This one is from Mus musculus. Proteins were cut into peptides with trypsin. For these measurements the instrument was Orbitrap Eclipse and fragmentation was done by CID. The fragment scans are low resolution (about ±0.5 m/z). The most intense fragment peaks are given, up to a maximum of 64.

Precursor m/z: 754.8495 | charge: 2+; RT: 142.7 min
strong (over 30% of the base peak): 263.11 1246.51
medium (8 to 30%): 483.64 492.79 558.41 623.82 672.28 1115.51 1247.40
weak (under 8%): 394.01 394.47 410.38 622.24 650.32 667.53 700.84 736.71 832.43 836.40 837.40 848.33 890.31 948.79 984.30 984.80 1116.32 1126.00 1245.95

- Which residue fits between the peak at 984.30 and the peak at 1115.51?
  Spacing 131.21 -> methionine (M), residue mass 131.04.

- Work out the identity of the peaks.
  263.11 is y2, 394.01 is y3, 672.28 is y5, 837.40 is b5, 984.30 is b6, 1115.51 is b7, 1246.51 is b8, 1116.32 is b7+i, 1247.40 is b8+i

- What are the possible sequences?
    (tmtpro)-DAMQSFMMPF | very high

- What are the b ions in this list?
  b5, b6, b7 and b8.

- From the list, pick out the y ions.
  y2, y3 and y5.

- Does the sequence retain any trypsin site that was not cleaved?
  No, none.